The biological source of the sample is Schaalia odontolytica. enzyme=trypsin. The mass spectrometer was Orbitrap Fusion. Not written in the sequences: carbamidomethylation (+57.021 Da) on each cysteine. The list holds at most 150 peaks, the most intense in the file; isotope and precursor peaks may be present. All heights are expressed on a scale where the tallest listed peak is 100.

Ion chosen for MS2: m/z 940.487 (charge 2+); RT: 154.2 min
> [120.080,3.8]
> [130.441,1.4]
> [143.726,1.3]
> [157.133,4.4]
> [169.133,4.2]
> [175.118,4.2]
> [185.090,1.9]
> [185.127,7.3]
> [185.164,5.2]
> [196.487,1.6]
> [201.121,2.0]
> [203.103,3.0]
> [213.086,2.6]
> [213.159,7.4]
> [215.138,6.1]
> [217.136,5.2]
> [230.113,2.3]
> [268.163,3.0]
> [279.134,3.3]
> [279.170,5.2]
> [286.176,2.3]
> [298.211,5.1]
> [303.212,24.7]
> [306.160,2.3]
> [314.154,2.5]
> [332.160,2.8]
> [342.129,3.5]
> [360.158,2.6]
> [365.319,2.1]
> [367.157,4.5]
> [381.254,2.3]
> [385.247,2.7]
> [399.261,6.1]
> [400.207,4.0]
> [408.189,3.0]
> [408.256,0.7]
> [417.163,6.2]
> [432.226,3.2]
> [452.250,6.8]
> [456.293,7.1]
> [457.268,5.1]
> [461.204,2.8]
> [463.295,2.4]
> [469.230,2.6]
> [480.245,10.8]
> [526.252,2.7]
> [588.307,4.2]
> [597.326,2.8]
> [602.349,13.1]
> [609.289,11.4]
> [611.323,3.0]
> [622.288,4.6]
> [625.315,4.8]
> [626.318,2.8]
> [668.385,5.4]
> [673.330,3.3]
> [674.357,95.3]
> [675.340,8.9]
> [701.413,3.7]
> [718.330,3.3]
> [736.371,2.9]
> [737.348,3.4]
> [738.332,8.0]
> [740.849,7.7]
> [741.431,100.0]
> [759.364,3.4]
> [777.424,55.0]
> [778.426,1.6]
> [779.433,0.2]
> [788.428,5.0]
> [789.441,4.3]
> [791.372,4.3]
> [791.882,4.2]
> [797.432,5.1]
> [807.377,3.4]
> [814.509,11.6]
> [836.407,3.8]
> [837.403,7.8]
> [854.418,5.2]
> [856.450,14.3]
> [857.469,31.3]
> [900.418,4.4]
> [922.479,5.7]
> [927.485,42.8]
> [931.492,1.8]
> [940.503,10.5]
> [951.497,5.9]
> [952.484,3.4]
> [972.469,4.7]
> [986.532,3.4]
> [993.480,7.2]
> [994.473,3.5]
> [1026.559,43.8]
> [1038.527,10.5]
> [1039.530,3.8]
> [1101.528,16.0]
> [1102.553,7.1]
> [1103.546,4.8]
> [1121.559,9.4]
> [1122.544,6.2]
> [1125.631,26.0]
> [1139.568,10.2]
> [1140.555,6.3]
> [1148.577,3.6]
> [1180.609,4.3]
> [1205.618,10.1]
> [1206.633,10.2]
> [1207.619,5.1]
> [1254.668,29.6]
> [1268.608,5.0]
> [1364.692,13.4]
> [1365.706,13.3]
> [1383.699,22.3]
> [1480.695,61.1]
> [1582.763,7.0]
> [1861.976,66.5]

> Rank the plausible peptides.
QTGPLEEVVADPSTPLAR - good, 90%

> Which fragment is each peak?
175.118: y1; 456.293: y4; 741.431: y7; 856.450: y8; 927.485: y9; 1026.559: y10; 1125.631: y11; 1254.668: y12; 1383.699: y13; 797.432: y15(2+); 230.113: b2; 854.418: b8; 1139.568: b11; 788.428: y15-18(2+); 213.086: b2-17; 367.157: b4-17; 480.245: b5-17; 609.289: b6-17; 737.348: b7-18; 738.332: b7-17; 836.407: b8-18; 837.403: b8-17; 1121.559: b11-18; 1122.544: b11-17; 931.492: parent-18(2+); 268.163: int GPL; 469.230: int PLEE